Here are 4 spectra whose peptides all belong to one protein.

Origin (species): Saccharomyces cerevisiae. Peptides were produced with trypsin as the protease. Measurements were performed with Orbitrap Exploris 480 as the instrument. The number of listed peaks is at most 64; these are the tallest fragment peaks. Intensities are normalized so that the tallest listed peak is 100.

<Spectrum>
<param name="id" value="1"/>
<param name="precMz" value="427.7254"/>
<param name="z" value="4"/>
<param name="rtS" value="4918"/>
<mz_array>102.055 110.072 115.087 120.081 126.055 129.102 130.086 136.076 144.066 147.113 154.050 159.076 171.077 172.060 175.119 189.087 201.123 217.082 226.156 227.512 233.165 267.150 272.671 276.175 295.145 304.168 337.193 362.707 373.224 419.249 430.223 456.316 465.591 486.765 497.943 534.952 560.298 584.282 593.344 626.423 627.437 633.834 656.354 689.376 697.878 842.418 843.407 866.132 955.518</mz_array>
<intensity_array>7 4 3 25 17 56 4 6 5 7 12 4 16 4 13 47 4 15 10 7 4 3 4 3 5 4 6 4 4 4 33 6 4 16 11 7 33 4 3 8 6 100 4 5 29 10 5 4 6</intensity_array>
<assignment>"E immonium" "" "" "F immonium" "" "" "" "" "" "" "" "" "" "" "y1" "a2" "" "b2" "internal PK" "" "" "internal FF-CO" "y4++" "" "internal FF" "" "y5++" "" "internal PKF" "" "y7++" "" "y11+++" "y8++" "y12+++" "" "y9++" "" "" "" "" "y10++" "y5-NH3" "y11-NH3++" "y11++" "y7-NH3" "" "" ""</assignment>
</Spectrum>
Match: SEPKFFLGEENRVR (0.99)

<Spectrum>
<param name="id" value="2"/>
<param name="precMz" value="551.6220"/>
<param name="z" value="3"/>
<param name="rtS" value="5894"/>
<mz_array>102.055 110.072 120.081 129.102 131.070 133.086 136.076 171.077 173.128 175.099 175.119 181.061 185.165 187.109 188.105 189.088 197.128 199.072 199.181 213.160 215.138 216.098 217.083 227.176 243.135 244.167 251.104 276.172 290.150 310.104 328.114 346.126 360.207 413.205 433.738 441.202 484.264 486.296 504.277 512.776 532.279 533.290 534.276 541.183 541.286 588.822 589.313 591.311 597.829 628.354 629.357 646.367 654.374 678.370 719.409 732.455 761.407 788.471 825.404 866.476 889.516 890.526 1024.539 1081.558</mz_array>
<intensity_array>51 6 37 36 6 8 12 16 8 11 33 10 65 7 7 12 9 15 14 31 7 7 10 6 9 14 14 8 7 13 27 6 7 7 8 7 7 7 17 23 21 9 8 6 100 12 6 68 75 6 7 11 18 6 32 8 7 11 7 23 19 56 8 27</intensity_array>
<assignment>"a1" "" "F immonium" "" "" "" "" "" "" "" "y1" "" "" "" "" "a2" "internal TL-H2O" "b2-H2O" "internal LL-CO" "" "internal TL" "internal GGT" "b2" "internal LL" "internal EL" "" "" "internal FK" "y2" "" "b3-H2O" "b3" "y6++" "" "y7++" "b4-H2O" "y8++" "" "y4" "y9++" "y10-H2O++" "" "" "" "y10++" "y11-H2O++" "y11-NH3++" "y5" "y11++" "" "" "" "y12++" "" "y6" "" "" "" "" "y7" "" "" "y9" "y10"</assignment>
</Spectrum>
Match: ESELLGGTFKSTLDR (0.99)

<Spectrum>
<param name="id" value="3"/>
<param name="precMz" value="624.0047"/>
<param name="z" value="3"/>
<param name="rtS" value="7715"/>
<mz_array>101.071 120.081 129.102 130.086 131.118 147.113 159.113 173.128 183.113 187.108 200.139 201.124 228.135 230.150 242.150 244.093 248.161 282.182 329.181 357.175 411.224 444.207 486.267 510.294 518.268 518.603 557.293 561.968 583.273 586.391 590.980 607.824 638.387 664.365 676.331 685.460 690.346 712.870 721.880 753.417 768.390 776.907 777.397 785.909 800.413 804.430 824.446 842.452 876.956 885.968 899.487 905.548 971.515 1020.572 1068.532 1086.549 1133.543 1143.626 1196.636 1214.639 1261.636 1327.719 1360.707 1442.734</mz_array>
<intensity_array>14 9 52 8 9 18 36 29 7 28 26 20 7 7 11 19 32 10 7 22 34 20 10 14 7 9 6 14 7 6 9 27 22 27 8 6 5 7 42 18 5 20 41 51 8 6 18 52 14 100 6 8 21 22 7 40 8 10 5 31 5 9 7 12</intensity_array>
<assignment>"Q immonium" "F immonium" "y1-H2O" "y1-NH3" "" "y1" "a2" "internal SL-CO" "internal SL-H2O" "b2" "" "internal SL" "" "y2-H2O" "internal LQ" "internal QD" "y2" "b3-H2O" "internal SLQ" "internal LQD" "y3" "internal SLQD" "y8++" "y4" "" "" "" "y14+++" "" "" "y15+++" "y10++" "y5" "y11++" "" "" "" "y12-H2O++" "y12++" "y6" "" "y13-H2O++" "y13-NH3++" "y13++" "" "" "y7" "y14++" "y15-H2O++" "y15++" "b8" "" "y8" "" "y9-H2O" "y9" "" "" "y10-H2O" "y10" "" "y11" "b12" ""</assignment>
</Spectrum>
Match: VSLQDIKDFADKVYTK (0.99)

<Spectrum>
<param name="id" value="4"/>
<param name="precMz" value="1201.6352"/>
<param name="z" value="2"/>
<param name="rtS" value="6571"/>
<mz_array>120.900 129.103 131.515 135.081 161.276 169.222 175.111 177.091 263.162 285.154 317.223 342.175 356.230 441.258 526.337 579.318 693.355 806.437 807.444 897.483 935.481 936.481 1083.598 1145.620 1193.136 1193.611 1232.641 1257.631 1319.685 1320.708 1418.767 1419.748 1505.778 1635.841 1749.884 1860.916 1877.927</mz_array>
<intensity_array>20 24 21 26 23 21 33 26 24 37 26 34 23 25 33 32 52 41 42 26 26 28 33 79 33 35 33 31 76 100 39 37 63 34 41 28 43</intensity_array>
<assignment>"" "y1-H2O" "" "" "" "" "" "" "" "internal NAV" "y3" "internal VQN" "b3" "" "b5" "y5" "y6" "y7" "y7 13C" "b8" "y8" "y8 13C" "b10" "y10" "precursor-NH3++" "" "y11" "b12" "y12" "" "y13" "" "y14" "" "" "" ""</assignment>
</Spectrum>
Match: LKNAVQNESVSSPIELNFDAVK (0.99)

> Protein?
Cytochrome b-c1 complex subunit 2, mitochondrial (QCR2, P07257).

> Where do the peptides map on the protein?
ESELLGGTFKSTLDR (70-84), VSLQDIKDFADKVYTK (167-182), SEPKFFLGEENRVR (219-232), LKNAVQNESVSSPIELNFDAVK (323-344).

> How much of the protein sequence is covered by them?
Coverage by residue: 67 of 368 (18%).